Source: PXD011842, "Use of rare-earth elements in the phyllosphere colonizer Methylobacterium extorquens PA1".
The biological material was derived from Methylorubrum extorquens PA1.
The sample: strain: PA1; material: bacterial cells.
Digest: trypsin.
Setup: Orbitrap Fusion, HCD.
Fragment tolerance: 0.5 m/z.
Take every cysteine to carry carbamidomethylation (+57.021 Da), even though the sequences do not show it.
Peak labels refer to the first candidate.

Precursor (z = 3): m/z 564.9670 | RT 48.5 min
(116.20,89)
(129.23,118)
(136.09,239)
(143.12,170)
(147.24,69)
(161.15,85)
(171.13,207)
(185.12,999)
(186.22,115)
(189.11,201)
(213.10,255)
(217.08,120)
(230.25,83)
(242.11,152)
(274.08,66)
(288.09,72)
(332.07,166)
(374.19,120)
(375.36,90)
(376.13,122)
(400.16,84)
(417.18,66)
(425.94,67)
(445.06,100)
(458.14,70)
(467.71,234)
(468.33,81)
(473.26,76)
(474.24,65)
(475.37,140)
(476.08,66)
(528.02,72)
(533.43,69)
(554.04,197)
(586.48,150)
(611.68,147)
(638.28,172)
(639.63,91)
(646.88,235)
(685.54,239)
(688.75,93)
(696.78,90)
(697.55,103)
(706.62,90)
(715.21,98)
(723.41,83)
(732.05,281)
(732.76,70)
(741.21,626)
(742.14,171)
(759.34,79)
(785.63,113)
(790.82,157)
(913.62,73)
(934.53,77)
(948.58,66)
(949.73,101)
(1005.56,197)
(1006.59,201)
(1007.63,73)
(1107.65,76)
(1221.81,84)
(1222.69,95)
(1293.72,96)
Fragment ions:
ion	m/z
immonium Y	136.09
y1	147.24
a2	185.12
b2	213.10
y3	376.13
y4-NH3	458.14
y4	475.37
y9²⁺	554.04
y10²⁺	611.68
y5	638.28
y11²⁺	646.88
y12²⁺	697.55
y13-H2O²⁺	732.05
y13²⁺	741.21
y6	785.63
y14²⁺	790.82
y7	948.58
y8	1005.56
Likeliest peptide: LVSTADTGYFYVTKK (99%)
Modified residues: none
Precursor error: +1.3 ppm
Cleavages seen: 13 of 14
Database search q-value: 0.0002
Organism: Methylorubrum extorquens
Measured neutral mass: 1691.879 Da
Residues whose order the peaks leave open: T13-K14